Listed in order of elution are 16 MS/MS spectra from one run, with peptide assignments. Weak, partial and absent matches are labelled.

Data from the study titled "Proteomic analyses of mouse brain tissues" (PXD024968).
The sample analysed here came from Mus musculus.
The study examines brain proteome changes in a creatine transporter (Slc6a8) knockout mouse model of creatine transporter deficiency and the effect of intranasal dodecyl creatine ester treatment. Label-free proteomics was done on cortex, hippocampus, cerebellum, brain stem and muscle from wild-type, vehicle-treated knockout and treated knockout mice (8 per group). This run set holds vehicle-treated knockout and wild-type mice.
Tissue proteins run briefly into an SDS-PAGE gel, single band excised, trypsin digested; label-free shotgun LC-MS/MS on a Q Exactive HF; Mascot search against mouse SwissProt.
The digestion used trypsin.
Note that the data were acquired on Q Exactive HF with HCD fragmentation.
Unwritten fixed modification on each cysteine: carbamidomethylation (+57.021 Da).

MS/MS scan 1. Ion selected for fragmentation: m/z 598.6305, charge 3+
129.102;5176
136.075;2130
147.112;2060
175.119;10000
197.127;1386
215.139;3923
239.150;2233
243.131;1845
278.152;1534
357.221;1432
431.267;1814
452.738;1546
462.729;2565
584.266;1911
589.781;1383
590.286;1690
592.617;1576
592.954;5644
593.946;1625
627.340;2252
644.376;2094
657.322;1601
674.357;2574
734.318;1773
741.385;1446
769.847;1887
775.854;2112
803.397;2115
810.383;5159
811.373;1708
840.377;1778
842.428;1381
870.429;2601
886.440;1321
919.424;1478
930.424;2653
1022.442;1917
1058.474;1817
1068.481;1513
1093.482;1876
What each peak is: y1 175.12, internal-EL-28 215.14, b2-17 239.15, internal-EL 243.13, a3 357.22, y3 431.27, y7^2 462.73, y9^2 584.27, precursor-18^3 592.62, precursor-17^3 592.95, b5 627.34, y5-17 657.32, y5 674.36, b6 741.39, y12^2 769.85, b13^2 810.38, a7 842.43, b7 870.43
Putative peptide: VRELENEVENEQKR, carrying a sodium ion in place of a proton (+21.982 Da) at an undetermined site (fairly confident)
Species: Mus musculus

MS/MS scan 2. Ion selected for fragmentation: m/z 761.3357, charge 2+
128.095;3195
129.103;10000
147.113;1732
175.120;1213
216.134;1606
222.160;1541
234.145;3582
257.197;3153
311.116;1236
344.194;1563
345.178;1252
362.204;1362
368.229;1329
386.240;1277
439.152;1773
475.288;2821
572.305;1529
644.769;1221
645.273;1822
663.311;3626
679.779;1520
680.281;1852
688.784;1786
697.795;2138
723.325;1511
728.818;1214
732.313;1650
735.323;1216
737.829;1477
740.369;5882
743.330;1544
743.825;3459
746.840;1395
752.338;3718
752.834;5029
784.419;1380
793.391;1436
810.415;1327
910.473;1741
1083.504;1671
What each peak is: y1-18 129.10, y1 147.11, y2-18 216.13, y2 234.15, b2 257.20, y3-18 344.19, y3-17 345.18, y3 362.20, b3 439.15, y4 475.29, y5-17 572.31, b10^2 644.77, b10^2 M+1 645.27
Putative peptide: KKEFEMSNLQSK and an iron(III) ion in place of three protons (+52.911 Da), position not fixed by the fragments (fairly confident)

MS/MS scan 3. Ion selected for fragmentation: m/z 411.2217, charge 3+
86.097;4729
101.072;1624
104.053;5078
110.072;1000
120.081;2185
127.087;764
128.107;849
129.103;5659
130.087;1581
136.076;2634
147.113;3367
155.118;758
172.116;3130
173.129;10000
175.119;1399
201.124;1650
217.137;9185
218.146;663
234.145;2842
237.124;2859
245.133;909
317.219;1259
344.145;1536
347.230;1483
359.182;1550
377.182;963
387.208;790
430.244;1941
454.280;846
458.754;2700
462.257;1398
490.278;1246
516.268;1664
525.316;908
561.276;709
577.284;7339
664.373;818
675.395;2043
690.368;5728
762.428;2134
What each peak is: immonium L/I 86.10, a2 173.13, y1 175.12, b2 201.12, y2-18 359.18, y7^2 430.24, y8^2 458.75, y3 490.28, y9^2 516.27, y5 675.40, y6 762.43
Putative peptide: TVDGPSGKLW(ox)R (leaning)

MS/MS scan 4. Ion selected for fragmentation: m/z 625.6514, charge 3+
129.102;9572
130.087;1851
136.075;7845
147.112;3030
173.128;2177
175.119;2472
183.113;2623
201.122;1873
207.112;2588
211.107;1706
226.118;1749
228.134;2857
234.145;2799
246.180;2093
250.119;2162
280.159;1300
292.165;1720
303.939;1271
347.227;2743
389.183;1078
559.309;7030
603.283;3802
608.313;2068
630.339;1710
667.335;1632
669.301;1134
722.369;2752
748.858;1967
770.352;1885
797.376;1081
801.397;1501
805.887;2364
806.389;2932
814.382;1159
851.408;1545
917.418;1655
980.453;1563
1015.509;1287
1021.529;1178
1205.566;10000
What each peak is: y1-18 129.10, y1-17 130.09, y1 147.11, a2 173.13, b2-18 183.11, b2 201.12, y2 246.18, y5^2 280.16, y5 559.31, b17^2 814.38
Putative peptide: TVGGSKTSHLDGSSPSEVK as its M+2 isotope (tentative)

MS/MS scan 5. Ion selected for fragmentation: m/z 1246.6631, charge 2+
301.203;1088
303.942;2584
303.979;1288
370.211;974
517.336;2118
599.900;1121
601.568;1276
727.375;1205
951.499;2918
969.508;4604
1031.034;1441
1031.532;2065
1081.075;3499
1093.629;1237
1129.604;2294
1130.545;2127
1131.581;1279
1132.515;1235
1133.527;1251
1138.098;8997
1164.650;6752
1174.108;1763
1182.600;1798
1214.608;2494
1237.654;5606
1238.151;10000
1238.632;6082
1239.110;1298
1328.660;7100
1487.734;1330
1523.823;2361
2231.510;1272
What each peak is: b6 727.38, y9 951.50, b8 969.51, b18^2 1031.03, b18^2 M+1 1031.53, y10 1093.63, b20^2 1138.10, y11 1164.65, precursor-18^2 1237.65, precursor-17^2 1238.15, b11 1328.66, y14 1523.82
Putative peptide: ERIEAQNKPFDAK(me)SSVFVVDAK (doubtful); alternatively ERIEAQNKPFDAKSSVFVVD(me)AK (doubtful)

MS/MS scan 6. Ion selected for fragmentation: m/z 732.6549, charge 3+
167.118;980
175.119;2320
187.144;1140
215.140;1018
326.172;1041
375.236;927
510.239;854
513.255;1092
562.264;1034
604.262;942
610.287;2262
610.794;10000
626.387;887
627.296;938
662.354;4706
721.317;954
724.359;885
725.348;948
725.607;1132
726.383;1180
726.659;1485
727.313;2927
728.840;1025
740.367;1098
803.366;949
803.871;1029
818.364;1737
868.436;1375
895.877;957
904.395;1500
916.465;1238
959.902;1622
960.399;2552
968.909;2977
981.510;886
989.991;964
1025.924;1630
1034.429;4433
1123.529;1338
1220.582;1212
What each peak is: y1 175.12, y4 513.26, y5 627.30, y13^2 818.36, y7 868.44, y15-17^2 895.88, y15^2 904.40, y16-18^2 959.90, y16-17^2 960.40, y16^2 968.91, y17-17^2 1025.92, y17^2 1034.43
Putative peptide: KMEGDLNEMEIQLNHSNR and a calcium ion in place of two protons (+37.947 Da), position not fixed by the fragments (fairly confident)

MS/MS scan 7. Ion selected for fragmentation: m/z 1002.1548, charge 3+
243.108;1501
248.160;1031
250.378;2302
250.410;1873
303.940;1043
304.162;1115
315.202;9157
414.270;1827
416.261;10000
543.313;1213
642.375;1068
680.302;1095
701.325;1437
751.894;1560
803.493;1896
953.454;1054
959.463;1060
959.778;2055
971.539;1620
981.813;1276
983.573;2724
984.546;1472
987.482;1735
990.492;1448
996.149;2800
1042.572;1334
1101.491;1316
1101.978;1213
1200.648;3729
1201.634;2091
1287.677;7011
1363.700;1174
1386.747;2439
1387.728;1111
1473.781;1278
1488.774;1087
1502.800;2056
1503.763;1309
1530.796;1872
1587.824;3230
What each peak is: y2 248.16, b12^2 701.33, y7 803.49, y25^3 959.46, precursor-18^3 996.15, b19^2 1101.49, y13 1488.77
Putative peptide: KALQEAHQQTLDDLQAEEDKVNTLTK and a calcium ion in place of two protons (+37.947 Da), position not fixed by the fragments (tentative)

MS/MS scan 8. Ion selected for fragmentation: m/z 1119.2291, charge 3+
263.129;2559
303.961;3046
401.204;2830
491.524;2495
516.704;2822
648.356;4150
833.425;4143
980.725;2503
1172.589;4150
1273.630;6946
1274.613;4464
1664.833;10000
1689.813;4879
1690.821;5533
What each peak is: b4 401.20, b11 1172.59, b12 1273.63, y16 1664.83, b15 1689.81, b15 M+1 1690.82
Putative peptide: VSDVSRDSVNLTWTEPASDGGSKVTNYIVEK as its M+2 isotope (tentative)

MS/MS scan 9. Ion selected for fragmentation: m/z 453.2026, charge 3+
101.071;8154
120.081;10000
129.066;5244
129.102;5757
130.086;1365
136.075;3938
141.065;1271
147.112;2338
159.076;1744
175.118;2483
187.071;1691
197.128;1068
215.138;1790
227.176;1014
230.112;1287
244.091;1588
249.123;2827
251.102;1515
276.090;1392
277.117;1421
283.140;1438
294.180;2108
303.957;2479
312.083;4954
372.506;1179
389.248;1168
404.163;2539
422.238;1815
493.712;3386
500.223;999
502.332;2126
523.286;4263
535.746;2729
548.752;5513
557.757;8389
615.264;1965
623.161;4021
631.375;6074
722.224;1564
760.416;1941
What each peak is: a2 101.07, immonium F 120.08, b2 129.07, y1-18 129.10, y1-17 130.09, internal-TG-18 141.07, y1 147.11, internal-TG 159.08, internal-AD 187.07, internal-IT-18 197.13, internal-IT 215.14, internal-TGA 230.11, b3 244.09, y2 294.18, y4 422.24, y9-18^2 500.22, y5 523.29, y10-18^2 548.75, y10^2 557.76, y11^2 615.26, b6 623.16, b7 722.22
Putative peptide: GADPEDVITGAFK and a calcium ion in place of two protons (+37.947 Da), position not fixed by the fragments (fairly confident)

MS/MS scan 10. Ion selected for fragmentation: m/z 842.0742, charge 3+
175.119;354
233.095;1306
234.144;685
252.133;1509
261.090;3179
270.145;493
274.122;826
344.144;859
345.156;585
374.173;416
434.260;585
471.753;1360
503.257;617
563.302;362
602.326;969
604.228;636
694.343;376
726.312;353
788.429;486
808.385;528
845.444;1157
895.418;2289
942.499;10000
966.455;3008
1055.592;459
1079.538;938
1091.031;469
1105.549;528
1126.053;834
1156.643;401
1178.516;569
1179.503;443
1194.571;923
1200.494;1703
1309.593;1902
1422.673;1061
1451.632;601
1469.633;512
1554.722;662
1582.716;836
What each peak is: y1 175.12, y4^2 252.13, internal-PAT 270.15, b2 274.12, b3 345.16, y9^2 471.75, y4 503.26, y5 602.33, y7 788.43, y8 845.44, y9 942.50, y10 1055.59, y22^2 1126.05, b11 1200.49, b14-18 1451.63, b14 1469.63, a15 1554.72, b15 1582.72
Putative peptide: ICAFNTEGVGEPATIPGSVVAQER plus a sodium ion in place of a proton (+21.982 Da), site not determined (tentative)

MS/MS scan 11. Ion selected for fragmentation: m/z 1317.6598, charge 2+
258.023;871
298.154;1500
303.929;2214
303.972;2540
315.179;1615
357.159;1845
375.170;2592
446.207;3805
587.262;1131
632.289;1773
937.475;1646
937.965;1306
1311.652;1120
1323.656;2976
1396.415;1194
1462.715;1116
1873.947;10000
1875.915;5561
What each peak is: b3-18 357.16, b3 375.17, b4 446.21, b5 632.29, y17^2 937.48, y12 1323.66, y17 1873.95
Putative peptide: CTLAWKPPLQDGGSDITNYIVER as its M+1 isotope (tentative)

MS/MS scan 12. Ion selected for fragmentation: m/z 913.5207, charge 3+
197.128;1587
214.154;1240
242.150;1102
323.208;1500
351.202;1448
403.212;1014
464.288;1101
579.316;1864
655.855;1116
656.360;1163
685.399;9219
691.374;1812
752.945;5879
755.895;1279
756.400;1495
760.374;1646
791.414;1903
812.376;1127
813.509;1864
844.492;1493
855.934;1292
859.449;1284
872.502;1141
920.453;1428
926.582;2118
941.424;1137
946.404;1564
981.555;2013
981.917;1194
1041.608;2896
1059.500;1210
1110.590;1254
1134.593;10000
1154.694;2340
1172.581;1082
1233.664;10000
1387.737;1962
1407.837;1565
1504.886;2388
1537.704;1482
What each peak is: internal-VP 197.13, internal-AAV 242.15, internal-VPGP 351.20, internal-PGPVL 464.29, internal-PGPVLD 579.32, y6 685.40, y14^2 752.95, b7-17 756.40, b8 872.50, y8 926.58, y9 1041.61, b10 1134.59, y10 1154.69, b11 1233.66, b13 1387.74, y13 1407.84, y14 1504.89
Putative peptide: FAAVRVEVFDVPGPVLDLKPVVTNR as its M+1 isotope (fairly confident)
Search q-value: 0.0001; Species: Mus musculus; Residues whose order the peaks leave open: F1-V8, F9-D10, P14-V15, L18-K19, P20-R25

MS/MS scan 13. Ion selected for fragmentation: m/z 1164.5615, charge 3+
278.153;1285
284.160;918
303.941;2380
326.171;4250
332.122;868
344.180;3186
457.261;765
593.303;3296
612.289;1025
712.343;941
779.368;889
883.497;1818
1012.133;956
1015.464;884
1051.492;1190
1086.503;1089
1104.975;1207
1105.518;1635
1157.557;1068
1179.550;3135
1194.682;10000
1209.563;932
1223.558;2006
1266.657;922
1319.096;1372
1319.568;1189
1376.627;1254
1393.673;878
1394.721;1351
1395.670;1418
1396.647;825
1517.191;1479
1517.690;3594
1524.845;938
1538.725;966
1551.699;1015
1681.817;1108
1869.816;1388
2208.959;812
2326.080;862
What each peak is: internal-PSV 284.16, b3-18 326.17, b3 344.18, b4 457.26, y5 593.30, y7 779.37, y19^2 1104.98, y11 1209.56, y23^2 1319.10, y12 1395.67, y27^2 1517.19, y27^2 M+1 1517.69, y19 2208.96
Putative peptide: LTEIPSVLGEELPACGQHYWETTVADSPAYR as its M+2 isotope (fairly confident)
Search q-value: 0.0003; Species: Mus musculus; Residues whose order the peaks leave open: L1-E3, P5-L8, G9-L12, P13-Y19, E21-V24, A25-D26, S27-R31

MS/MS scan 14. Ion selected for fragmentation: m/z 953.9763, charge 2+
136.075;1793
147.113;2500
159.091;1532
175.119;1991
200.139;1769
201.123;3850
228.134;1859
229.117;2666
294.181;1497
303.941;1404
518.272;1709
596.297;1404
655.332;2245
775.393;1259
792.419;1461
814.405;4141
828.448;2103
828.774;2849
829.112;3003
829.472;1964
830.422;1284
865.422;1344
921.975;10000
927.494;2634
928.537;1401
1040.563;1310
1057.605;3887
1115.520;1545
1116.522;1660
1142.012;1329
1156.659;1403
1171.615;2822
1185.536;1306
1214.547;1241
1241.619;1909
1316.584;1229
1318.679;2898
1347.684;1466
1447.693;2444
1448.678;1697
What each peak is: none made
Putative peptide: no reliable match

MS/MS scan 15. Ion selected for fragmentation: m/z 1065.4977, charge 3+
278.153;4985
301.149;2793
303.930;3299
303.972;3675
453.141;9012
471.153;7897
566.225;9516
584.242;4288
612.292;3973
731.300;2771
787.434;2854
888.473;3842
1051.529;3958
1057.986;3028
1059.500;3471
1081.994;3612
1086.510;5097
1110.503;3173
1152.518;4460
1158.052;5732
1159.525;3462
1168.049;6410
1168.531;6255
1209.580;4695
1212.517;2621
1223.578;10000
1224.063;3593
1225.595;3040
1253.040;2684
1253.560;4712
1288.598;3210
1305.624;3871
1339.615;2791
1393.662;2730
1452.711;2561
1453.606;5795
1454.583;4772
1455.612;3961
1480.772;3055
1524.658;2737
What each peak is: y3-18 301.15, y7 787.43, y8 888.47, y9 1051.53, precursor-18^3 1059.50, y11 1209.58, y22^2 1288.60, b27^2 1524.66
Putative peptide: STGMIEMVMDRFTIEN(deam)EGTYTVQIQDGK (doubtful)

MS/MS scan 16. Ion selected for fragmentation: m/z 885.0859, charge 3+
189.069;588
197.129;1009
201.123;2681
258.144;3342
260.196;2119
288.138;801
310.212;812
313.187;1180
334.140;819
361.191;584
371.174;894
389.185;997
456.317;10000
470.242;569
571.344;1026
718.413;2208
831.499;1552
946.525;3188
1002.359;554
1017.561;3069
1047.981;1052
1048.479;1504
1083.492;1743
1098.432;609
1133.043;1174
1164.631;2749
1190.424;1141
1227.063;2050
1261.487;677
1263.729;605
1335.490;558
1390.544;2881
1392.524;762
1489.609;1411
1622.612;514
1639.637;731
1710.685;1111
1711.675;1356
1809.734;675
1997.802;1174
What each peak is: internal-GM 189.07, internal-PV 197.13, b2 201.12, b3 258.14, y2 260.20, internal-VGM 288.14, internal-PVI 310.21, internal-FAD 334.14, a4 361.19, b4-18 371.17, b4 389.19, y4 456.32, b5-18 470.24, y5 571.34, y6 718.41, y7 831.50, y8 946.53, y9 1017.56, y18^2 1047.98, y18^2 M+1 1048.48, y19^2 1083.49, b11 1098.43, y20^2 1133.04, y10 1164.63, y22^2 1227.06, b13 1390.54, b14 1489.61
Putative peptide: TVGMVAGDEESYEVFADLFDPVIK with a sodium ion in place of a proton (+21.982 Da); the site is not settled (fairly confident)
Species: Mus musculus